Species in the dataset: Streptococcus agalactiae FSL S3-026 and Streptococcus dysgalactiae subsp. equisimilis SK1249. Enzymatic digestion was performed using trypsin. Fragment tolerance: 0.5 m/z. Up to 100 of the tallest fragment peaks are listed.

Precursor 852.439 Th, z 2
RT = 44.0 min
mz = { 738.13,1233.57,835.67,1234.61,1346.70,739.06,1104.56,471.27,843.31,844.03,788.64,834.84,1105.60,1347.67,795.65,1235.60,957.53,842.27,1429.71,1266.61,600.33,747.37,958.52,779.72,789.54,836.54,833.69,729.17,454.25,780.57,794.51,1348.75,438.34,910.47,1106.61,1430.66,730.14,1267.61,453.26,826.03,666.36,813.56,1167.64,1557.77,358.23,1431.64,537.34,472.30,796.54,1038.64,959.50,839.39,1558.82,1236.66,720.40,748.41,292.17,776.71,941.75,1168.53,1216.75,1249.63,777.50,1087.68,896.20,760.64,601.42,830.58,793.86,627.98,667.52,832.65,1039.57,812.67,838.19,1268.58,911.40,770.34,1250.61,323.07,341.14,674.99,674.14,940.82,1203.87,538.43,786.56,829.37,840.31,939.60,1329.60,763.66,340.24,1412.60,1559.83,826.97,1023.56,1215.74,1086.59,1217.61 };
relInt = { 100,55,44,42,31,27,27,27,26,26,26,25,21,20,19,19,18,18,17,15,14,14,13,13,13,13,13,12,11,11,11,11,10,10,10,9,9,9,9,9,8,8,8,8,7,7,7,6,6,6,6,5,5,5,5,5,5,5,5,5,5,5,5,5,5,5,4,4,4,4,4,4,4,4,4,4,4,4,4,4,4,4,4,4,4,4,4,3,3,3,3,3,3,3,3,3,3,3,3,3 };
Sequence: NDKIEFYQEVYKK, 99%
Modifications: none
Chemical formula: C79H118N18O24
Calculated monoisotopic mass: 1702.8566 Da
Explained intensity: 58%
Bonds covered: 12 of 12
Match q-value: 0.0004
Precursor neutral mass: 1702.863 Da
Order taken from the database: none
Peak annotations:
438.34 → y3+
537.34 → y4+
666.36 → y5+
794.51 → y6+
957.53 → y7+
1104.56 → y8+
1233.57 → y9+
1346.70 → y10+
738.13 → y11++
795.65 → y12++
358.23 → b3+
471.27 → b4+
600.33 → b5+
747.37 → b6+
910.47 → b7+
1038.64 → b8+
1167.64 → b9+
1266.61 → b10+
1429.71 → b11+
1557.77 → b12+
1086.59 → y8-H2O+
1329.60 → y10-NH3+
340.24 → b3-H2O+
341.14 → b3-NH3+
453.26 → b4-H2O+
454.25 → b4-NH3+
1249.63 → b10-NH3+
1412.60 → b11-NH3+
843.31 → parent-H2O++
472.30 → b4+ isotope
601.42 → b5+ isotope
667.52 → y5+ isotope
748.41 → b6+ isotope
911.40 → b7+ isotope
958.52 → y7+ isotope
1039.57 → b8+ isotope
1105.60 → y8+ isotope
1168.53 → b9+ isotope
1234.61 → y9+ isotope
1250.61 → b10-NH3+ isotope
1267.61 → b10+ isotope
1347.67 → y10+ isotope
1430.66 → b11+ isotope
1558.82 → b12+ isotope